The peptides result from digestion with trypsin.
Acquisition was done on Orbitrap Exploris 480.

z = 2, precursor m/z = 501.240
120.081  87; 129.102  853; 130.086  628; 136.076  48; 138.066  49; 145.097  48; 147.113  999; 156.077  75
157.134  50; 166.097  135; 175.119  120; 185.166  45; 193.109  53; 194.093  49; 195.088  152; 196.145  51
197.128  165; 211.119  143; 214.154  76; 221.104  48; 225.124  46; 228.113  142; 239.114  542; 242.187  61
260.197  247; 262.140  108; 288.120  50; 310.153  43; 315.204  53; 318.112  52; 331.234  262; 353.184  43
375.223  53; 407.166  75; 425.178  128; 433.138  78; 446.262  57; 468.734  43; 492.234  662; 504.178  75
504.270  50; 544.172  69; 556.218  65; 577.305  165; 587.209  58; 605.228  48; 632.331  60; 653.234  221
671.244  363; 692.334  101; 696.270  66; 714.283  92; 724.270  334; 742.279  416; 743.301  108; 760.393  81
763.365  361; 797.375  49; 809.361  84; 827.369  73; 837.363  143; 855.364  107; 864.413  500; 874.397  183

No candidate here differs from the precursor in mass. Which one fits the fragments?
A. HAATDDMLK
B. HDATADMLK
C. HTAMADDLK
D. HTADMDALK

Candidate D: HTADMDALK.

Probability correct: 0.99
Peak annotations: 147.113 [y1], 129.102 [y1-H2O], 492.234 [parent-H2O++], 130.086 [y1-NH3], 239.114 [b2], 864.413 [y8], 742.279 [b7], 671.244 [b6], 763.365 [y7], 724.270 [b7-H2O], 331.234 [y3], 260.197 [y2], 653.234 [b6-H2O], 577.305 [y5], 837.363 [b8-H2O], 211.119 [a2], 425.178 [b4], 855.364 [b8], 692.334 [y6], 714.283 [a7], 433.138 [internal-ADMD], 407.166 [b4-H2O], 827.369 [a8], 556.218 [b5], 242.187 [y2-H2O], 446.262 [y4], 318.112 [internal-ADM], 288.120 [internal-TAD], 221.104 [b2-H2O], 310.153 [b3]